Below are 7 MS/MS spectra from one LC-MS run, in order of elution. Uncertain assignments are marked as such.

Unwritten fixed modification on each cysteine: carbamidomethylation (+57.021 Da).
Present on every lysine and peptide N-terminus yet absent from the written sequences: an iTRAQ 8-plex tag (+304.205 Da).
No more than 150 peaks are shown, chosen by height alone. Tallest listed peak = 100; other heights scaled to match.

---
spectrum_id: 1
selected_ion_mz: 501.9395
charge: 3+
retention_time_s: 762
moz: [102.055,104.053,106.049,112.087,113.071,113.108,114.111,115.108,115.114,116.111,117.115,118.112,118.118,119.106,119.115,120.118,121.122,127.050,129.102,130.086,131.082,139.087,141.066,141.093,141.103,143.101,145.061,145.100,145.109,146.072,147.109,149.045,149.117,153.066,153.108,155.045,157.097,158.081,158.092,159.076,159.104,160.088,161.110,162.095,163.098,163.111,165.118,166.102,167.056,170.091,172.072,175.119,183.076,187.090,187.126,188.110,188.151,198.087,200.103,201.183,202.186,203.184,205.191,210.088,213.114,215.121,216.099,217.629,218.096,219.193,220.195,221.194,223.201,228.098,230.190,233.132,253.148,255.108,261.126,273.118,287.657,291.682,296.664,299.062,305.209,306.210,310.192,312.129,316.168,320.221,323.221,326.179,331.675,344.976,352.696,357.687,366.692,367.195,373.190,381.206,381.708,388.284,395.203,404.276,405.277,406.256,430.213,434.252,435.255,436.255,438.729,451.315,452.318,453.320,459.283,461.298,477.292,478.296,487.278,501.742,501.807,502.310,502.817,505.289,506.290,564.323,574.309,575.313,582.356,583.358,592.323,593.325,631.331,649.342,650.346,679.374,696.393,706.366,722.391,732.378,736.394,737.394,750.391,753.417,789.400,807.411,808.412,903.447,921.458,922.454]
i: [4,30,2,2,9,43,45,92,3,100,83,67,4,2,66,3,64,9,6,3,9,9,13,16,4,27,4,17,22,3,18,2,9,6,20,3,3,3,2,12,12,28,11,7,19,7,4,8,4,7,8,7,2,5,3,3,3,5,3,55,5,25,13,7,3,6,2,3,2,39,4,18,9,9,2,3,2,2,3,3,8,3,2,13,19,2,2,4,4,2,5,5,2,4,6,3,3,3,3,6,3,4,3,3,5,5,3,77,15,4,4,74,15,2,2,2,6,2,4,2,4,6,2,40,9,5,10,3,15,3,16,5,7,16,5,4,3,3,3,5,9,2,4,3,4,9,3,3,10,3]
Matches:
1) EASGTGNMK picked at isotope +1 - high
PTMs: only the fixed ones | Precursor neutral mass: 1502.797 Da (M+1 peak)
Interpreted peaks: 102.055 immonium E, 104.053 immonium M, 113.108 reporter ion, 114.111 reporter ion, 115.108 reporter ion, 115.114 reporter ion, 116.111 reporter ion, 117.115 reporter ion, 118.112 reporter ion, 118.118 reporter ion, 119.106 reporter ion, 119.115 reporter ion, 120.118 reporter ion, 121.122 reporter ion, 198.087 ASG-H2O internal, 216.099 ASG internal, 255.108 TGN-H2O internal, 273.118 TGN internal, 291.682 y(2)²⁺, 305.209 cleaved tag, 306.210 cleaved tag isotope, 406.256 a(1), 434.252 b(1), 435.255 b(1) isotope, 436.255 b(1) 2nd isotope, 451.315 y(1), 452.318 y(1) isotope, 453.320 y(1) 2nd isotope, 477.292 a(2), 478.296 a(2) isotope, 487.278 b(2)-H2O, 505.289 b(2), 506.290 b(2) isotope, 564.323 a(3), 574.309 b(3)-H2O, 575.313 b(3)-H2O isotope, 582.356 y(2), 583.358 y(2) isotope, 592.323 b(3), 593.325 b(3) isotope, 631.331 b(4)-H2O, 649.342 b(4), 650.346 b(4) isotope, 679.374 y(3)-NH3, 696.393 y(3), 722.391 a(5), 732.378 b(5)-H2O, 736.394 y(4)-NH3, 737.394 y(4)-NH3 isotope, 750.391 b(5), 753.417 y(4), 789.400 b(6)-H2O, 807.411 b(6), 808.412 b(6) isotope, 903.447 b(7)-H2O, 921.458 b(7), 922.454 b(7) isotope

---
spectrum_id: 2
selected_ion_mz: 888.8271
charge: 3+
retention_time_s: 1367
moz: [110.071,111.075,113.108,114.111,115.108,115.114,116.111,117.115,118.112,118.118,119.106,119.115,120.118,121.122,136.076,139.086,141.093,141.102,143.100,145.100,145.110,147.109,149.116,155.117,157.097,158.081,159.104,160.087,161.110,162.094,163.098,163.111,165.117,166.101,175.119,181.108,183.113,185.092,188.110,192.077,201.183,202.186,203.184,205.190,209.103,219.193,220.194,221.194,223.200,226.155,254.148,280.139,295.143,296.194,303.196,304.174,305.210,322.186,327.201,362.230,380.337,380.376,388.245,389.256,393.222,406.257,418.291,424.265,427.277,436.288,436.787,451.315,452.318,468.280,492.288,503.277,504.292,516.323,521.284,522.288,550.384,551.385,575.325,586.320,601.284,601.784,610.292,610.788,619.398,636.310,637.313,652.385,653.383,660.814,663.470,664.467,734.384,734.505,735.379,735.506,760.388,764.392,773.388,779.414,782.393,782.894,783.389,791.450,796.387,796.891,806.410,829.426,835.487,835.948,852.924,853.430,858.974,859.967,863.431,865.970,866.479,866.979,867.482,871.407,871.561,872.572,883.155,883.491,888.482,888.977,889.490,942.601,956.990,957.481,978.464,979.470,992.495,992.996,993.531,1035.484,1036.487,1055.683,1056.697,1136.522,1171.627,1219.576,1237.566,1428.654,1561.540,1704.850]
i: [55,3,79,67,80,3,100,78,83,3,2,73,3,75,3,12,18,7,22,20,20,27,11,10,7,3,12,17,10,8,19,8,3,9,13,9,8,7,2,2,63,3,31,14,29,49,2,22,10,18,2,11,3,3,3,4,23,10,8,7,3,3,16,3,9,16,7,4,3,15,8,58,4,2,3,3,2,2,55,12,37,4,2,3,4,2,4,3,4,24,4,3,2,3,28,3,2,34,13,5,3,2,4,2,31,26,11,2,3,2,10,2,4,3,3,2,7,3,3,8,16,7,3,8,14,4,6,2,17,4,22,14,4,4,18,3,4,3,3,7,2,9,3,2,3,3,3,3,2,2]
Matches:
1) TN(+0.98)DVAGDGTTTATVLAHAIVK - high
PTMs: deamidation on N2 | Protein's organism: Microcystis aeruginosa | Precursor neutral mass: 2663.459 Da
Interpreted peaks: 110.071 immonium H, 111.075 immonium H isotope, 113.108 reporter ion, 114.111 reporter ion, 115.108 reporter ion, 115.114 reporter ion, 116.111 reporter ion, 117.115 reporter ion, 118.112 reporter ion, 118.118 reporter ion, 119.106 reporter ion, 119.115 reporter ion, 120.118 reporter ion, 121.122 reporter ion, 280.139 AHA internal, 305.210 cleaved tag, 322.186 LAH internal, 393.222 LAHA internal, 406.257 b(1), 436.288 y(5)²⁺, 436.787 y(5)²⁺ isotope, 451.315 y(1), 452.318 y(1) isotope, 503.277 b(2)-H2O, 521.284 b(2), 522.288 b(2) isotope, 550.384 y(2), 551.385 y(2) isotope, 619.398 y(9)-H2O²⁺, 636.310 b(3), 637.313 b(3) isotope, 663.470 y(3), 664.467 y(3) isotope, 734.505 y(4), 735.379 b(4), 735.506 y(4) isotope, 806.410 b(5), 835.487 y(14)-NH3²⁺, 863.431 b(6), 871.561 y(5), 872.572 y(5) isotope, 883.155 prec-NH3³⁺, 883.491 prec-NH3³⁺ isotope, 942.601 y(6), 978.464 b(7), 979.470 b(7) isotope, 992.495 b(18)-H2O²⁺, 992.996 b(18)-H2O²⁺ isotope, 1035.484 b(8), 1036.487 b(8) isotope, 1055.683 y(7), 1136.522 b(9), 1219.576 b(10)-H2O, 1237.566 b(10), 1704.850 b(15)-H2O

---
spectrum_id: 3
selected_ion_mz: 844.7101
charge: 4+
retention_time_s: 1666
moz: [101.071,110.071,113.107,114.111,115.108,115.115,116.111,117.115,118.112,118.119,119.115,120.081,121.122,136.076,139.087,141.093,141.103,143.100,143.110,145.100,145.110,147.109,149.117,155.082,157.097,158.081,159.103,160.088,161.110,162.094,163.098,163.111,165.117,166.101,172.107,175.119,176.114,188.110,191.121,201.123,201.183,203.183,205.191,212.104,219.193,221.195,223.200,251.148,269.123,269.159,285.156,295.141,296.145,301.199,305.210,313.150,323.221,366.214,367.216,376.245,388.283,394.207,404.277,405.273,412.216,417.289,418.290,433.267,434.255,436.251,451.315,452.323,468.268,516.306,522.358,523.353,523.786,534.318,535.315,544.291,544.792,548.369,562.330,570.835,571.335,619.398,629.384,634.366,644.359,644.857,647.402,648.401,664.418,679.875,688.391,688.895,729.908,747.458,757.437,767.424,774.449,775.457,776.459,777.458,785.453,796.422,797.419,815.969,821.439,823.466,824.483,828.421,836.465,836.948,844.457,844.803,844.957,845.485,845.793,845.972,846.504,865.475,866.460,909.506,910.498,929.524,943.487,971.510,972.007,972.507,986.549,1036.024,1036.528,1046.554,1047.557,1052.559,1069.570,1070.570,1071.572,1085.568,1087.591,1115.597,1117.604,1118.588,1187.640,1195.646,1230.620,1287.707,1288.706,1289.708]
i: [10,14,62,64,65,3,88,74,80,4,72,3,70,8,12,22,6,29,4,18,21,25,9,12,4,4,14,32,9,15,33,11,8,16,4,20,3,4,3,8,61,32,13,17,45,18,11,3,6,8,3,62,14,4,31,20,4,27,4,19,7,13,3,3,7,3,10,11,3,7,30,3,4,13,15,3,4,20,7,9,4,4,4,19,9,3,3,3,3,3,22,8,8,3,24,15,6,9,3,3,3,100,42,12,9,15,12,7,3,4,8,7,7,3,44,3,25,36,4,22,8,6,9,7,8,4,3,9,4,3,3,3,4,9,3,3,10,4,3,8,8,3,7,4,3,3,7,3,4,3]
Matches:
1) AGTLQPGGTVVEGTAGNTGIGLAHICNAK picked at isotope +3 - high
PTMs: only the fixed ones | Protein's organism: Microcystis aeruginosa | Precursor neutral mass: 3374.811 Da (M+3 peak)
Interpreted peaks: 101.071 immonium Q, 110.071 immonium H, 113.107 reporter ion, 114.111 reporter ion, 115.108 reporter ion, 115.115 reporter ion, 116.111 reporter ion, 117.115 reporter ion, 118.112 reporter ion, 118.119 reporter ion, 119.115 reporter ion, 121.122 reporter ion, 212.104 PGG internal, 305.210 cleaved tag, 313.150 PGGT internal, 376.245 b(1), 405.273 a(2), 412.216 PGGTV internal, 433.267 b(2), 451.315 y(1), 452.323 y(1) isotope, 516.306 b(3)-H2O, 522.358 y(2), 523.786 y(6)²⁺, 534.318 b(3), 629.384 b(4)-H2O, 644.359 y(9)²⁺, 644.857 y(9)²⁺ isotope, 647.402 b(4), 648.401 b(4) isotope, 747.458 a(5), 757.437 b(5)-H2O, 775.457 b(5), 776.459 b(5) isotope, 777.458 b(5) 2nd isotope, 796.422 y(4), 797.419 y(4) isotope, 836.948 y(13)²⁺, 865.475 y(14)²⁺, 909.506 y(5), 929.524 b(7), 971.510 y(17)-NH3²⁺, 972.007 y(17)-NH3²⁺ isotope, 972.507 y(17)-NH3²⁺ 2nd isotope, 986.549 b(8), 1036.024 y(18)-NH3²⁺, 1036.528 y(18)-NH3²⁺ isotope, 1046.554 y(6), 1047.557 y(6) isotope, 1069.570 b(9)-H2O, 1070.570 b(9)-H2O isotope, 1071.572 b(9)-H2O 2nd isotope, 1085.568 y(19)-NH3²⁺, 1087.591 b(9), 1117.604 y(7), 1287.707 y(9), 1288.706 y(9) isotope, 1289.708 y(9) 2nd isotope

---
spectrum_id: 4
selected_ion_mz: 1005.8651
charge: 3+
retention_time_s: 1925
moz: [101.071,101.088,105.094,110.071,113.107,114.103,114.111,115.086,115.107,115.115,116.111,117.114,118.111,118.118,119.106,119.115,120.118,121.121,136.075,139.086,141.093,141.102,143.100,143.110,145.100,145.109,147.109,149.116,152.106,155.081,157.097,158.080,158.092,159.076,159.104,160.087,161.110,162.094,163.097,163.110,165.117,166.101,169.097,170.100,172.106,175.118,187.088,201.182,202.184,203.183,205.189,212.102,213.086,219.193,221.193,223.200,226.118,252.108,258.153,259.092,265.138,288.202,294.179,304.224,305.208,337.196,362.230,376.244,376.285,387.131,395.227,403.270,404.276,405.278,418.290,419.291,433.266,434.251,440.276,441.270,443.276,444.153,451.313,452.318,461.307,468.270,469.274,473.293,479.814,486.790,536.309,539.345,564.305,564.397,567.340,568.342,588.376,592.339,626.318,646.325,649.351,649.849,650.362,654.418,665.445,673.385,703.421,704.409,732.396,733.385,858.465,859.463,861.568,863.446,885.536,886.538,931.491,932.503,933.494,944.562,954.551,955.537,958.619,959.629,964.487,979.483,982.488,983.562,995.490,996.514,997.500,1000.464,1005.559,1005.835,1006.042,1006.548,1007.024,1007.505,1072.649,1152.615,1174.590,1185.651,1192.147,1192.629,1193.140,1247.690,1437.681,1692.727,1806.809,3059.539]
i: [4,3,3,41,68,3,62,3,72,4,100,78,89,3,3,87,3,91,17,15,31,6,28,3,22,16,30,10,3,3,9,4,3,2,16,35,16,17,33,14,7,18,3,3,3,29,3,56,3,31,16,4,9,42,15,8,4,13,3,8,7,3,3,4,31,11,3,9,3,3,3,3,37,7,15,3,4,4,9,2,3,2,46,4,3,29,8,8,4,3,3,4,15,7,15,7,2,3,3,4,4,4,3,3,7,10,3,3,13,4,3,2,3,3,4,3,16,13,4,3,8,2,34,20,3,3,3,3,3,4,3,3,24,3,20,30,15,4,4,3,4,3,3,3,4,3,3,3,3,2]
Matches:
1) VCPAPCEGSCVLGIHNPPVTIK picked at isotope +2 - fairly high
2) VCPAPCEGSCVLGIHN(+0.98)PPVTIK picked at isotope +1 - very low
The extra dalton could be deamidation or an isotope peak.
PTMs: only the fixed ones | Protein's organism: Microcystis aeruginosa | Precursor neutral mass: 3014.573 Da (M+2 peak)
Interpreted peaks (top candidate): 110.071 immonium H, 113.107 reporter ion, 114.103 reporter ion, 114.111 reporter ion, 115.107 reporter ion, 115.115 reporter ion, 116.111 reporter ion, 117.114 reporter ion, 118.111 reporter ion, 118.118 reporter ion, 119.106 reporter ion, 119.115 reporter ion, 120.118 reporter ion, 121.121 reporter ion, 305.208 cleaved tag, 376.285 a(1), 404.276 b(1), 405.278 b(1) isotope, 451.313 y(1), 452.318 y(1) isotope, 479.814 y(6)²⁺, 536.309 a(2), 564.305 b(2), 564.397 y(2), 665.445 y(3), 732.396 b(4), 861.568 y(5), 958.619 y(6), 959.629 y(6) isotope, 1072.649 y(7)

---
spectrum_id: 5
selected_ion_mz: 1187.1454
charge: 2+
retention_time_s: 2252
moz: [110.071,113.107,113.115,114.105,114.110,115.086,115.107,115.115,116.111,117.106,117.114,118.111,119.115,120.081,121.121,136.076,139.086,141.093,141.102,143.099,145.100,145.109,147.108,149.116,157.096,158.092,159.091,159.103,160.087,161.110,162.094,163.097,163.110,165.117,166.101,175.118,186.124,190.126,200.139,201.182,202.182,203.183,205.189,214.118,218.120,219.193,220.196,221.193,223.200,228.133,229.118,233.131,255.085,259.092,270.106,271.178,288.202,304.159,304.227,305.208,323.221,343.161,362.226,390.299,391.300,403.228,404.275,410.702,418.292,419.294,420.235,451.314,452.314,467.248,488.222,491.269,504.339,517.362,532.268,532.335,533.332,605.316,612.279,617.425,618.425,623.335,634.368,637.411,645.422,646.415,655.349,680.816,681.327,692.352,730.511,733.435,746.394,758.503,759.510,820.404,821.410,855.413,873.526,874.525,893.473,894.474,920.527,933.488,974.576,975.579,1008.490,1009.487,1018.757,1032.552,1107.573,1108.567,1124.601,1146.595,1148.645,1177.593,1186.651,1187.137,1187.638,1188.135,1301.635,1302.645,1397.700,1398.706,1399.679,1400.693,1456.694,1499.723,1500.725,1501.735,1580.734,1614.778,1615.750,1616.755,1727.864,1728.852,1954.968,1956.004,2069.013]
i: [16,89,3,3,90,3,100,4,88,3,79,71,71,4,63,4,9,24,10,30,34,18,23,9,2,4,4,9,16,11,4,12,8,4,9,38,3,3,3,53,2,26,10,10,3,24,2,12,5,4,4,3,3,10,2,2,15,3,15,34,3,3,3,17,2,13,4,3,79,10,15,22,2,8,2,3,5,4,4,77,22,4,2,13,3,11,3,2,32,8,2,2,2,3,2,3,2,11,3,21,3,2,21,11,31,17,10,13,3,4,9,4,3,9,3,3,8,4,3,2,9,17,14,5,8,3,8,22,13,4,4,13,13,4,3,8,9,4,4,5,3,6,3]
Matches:
1) INIIDTPGHVDFTIEVER picked at isotope +1 - high
PTMs: only the fixed ones | Protein's organism: Microcystis aeruginosa | Precursor neutral mass: 2372.276 Da (M+1 peak)
Interpreted peaks: 110.071 immonium H, 113.107 reporter ion, 113.115 reporter ion, 114.105 reporter ion, 114.110 reporter ion, 115.107 reporter ion, 115.115 reporter ion, 116.111 reporter ion, 117.106 reporter ion, 117.114 reporter ion, 118.111 reporter ion, 119.115 reporter ion, 121.121 reporter ion, 158.092 y(1)-NH3, 175.118 y(1), 304.159 y(2), 305.208 cleaved tag, 390.299 a(1), 391.300 a(1) isotope, 403.228 y(3), 418.292 b(1), 419.294 b(1) isotope, 504.339 a(2), 532.268 y(4), 532.335 b(2), 617.425 a(3), 618.425 a(3) isotope, 645.422 b(3), 730.511 a(4), 746.394 y(6), 758.503 b(4), 759.510 b(4) isotope, 855.413 y(15)-H2O²⁺, 873.526 b(5), 874.525 b(5) isotope, 893.473 y(7), 894.474 y(7) isotope, 974.576 b(6), 975.579 b(6) isotope, 1008.490 y(8), 1009.487 y(8) isotope, 1107.573 y(9), 1108.567 y(9) isotope, 1301.635 y(11), 1302.645 y(11) isotope, 1398.706 y(12), 1499.723 y(13), 1500.725 y(13) isotope, 1501.735 y(13) 2nd isotope, 1614.778 y(14), 1727.864 y(15), 1954.968 y(17)

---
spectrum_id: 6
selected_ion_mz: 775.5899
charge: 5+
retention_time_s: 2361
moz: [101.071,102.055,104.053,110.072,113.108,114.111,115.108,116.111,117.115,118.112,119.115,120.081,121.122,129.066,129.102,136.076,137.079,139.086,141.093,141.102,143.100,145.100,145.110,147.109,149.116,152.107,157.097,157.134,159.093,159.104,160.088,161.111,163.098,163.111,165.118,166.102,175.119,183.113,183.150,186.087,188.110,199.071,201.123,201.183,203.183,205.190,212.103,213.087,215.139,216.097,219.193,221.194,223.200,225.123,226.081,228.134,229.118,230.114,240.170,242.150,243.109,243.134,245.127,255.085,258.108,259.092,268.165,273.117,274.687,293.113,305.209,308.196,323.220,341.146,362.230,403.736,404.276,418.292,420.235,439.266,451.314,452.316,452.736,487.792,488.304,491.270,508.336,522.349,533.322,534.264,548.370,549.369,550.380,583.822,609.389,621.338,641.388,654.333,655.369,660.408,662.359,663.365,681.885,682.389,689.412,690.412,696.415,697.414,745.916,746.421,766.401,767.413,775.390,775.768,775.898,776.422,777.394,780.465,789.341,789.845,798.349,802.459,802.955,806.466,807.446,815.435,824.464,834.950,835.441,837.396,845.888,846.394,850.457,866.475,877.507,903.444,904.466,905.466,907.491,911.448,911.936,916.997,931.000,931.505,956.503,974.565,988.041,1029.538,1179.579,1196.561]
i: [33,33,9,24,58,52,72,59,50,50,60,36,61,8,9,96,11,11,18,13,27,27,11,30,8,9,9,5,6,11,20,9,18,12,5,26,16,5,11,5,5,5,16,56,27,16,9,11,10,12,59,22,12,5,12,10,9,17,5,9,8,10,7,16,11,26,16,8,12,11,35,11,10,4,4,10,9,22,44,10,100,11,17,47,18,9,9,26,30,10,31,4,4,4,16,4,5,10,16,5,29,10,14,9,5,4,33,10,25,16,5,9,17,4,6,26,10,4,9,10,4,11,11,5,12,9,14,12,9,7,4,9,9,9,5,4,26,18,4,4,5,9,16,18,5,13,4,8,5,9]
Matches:
1) DIENQYETQITQIEHEVSSSGQEVQSSAK picked at isotope +1 - medium
Precursor neutral mass: 3872.913 Da (M+1 peak)
Interpreted peaks: 101.071 immonium Q, 102.055 immonium E, 110.072 immonium H, 113.108 reporter ion, 114.111 reporter ion, 115.108 reporter ion, 116.111 reporter ion, 117.115 reporter ion, 118.112 reporter ion, 119.115 reporter ion, 121.122 reporter ion, 136.076 immonium Y, 137.079 immonium Y isotope, 273.117 SGQ internal, 305.209 cleaved tag, 403.736 y(5)-H2O²⁺, 420.235 b(1), 451.314 y(1), 452.316 y(1) isotope, 522.349 y(2), 533.322 b(2), 609.389 y(3), 654.333 y(10)-NH3²⁺, 662.359 b(3), 663.365 b(3) isotope, 696.415 y(4), 697.414 y(4) isotope, 806.466 y(5)-H2O, 807.446 y(5)-NH3, 824.464 y(5), 904.466 b(5), 905.466 b(5) isotope, 1179.579 b(17)-NH3²⁺, 1196.561 b(7)

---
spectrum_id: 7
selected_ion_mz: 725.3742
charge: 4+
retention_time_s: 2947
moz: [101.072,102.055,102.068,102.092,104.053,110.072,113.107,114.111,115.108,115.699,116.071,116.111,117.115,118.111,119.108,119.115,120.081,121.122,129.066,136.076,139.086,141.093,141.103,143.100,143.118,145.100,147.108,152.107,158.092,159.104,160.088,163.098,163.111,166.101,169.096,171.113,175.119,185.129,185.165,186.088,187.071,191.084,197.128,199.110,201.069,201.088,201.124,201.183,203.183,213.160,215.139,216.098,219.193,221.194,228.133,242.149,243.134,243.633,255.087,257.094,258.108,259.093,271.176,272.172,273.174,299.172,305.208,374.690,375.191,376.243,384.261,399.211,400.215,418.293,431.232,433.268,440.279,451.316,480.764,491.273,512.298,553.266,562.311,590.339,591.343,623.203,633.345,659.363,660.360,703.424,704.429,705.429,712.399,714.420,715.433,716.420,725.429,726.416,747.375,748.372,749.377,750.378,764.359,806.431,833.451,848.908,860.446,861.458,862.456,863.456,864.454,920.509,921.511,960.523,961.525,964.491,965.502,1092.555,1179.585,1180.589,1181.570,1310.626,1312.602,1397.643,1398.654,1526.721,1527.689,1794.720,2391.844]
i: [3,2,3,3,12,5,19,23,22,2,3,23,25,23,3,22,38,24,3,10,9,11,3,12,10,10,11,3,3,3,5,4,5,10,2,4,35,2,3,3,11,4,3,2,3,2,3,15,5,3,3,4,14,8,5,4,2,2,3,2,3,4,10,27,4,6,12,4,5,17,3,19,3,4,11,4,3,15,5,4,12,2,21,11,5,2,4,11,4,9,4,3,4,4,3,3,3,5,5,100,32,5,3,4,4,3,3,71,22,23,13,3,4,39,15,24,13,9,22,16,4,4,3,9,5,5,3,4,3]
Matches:
1) AGEADLVLAGGIESMSQTGFFLSHR picked at isotope +1 - high
PTMs: only the fixed ones | Protein's organism: Microcystis aeruginosa | Precursor neutral mass: 2897.468 Da (M+1 peak)
Interpreted peaks: 101.072 immonium Q, 102.055 immonium E, 104.053 immonium M, 110.072 immonium H, 113.107 reporter ion, 114.111 reporter ion, 115.108 reporter ion, 116.111 reporter ion, 117.115 reporter ion, 118.111 reporter ion, 119.108 reporter ion, 119.115 reporter ion, 121.122 reporter ion, 129.066 AG internal, 143.118 GI-CO internal, 158.092 y(1)-NH3, 171.113 GI internal, 175.119 y(1), 185.129 LA internal, 185.165 LV-CO internal, 186.088 AGG internal, 187.071 GE internal, 201.088 EA internal, 201.124 LS internal, 213.160 LV internal, 215.139 IE-CO internal, 216.098 SQ internal, 228.133 GGI internal, 242.149 LAG internal, 243.134 IE internal, 258.108 GEA internal, 299.172 LAGG internal, 376.243 b(1), 399.211 y(3), 400.215 y(3) isotope, 433.268 b(2), 512.298 y(4), 562.311 b(3), 633.345 b(4), 659.363 y(5), 748.372 b(5), 749.377 b(5) isotope, 750.378 b(5) 2nd isotope, 806.431 y(6), 848.908 y(15)²⁺, 861.458 b(6), 862.456 b(6) isotope, 863.456 y(7), 864.454 y(7) isotope, 960.523 b(7), 961.525 b(7) isotope, 964.491 y(8), 965.502 y(8) isotope, 1092.555 y(9), 1179.585 y(10), 1180.589 y(10) isotope, 1310.626 y(11), 1397.643 y(12), 1398.654 y(12) isotope, 1526.721 y(13)

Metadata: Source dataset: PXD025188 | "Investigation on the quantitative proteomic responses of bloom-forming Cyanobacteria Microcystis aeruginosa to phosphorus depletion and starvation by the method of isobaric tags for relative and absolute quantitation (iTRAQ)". The sample analysed here came from Microcystis aeruginosa. Conditions of this sample: strain: FACHB-905; material: cells; medium: BG-11 with varied phosphorus; time: 7 days; mixed conditions: phosphorus 5.4 mg/L (2 replicates), 0.054 mg/L (3 replicates), 0 mg/L (3 replicates); fraction: SCX fraction 9. The protease here was trypsin. MS instrument: Q Exactive HF | fragmentation: HCD.